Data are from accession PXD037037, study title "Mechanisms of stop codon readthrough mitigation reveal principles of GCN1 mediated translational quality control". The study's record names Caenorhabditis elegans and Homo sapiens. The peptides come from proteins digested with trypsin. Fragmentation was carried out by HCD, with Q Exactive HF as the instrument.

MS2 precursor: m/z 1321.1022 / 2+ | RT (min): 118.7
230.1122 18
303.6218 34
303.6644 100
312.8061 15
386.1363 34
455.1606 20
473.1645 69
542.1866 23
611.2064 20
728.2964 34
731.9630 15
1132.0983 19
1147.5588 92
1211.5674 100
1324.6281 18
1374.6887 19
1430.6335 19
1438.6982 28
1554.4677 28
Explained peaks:
y11 1211.5674
y12 1324.6281
y13 1438.6982
b3 386.1363
b4 473.1645
b13 1430.6335
y11-CH4SO 1147.5588
y13-CH4SO 1374.6887
b4-H2O 455.1606
b5-H2O 542.1866
b7-H2O 728.2964
internal QT 230.1122
Best match: C[+39.9949]ELSSSVQTDINLPYLTM[+15.9949]DSSGPK
Certainty: toss-up
Observed mass: 2640.190 Da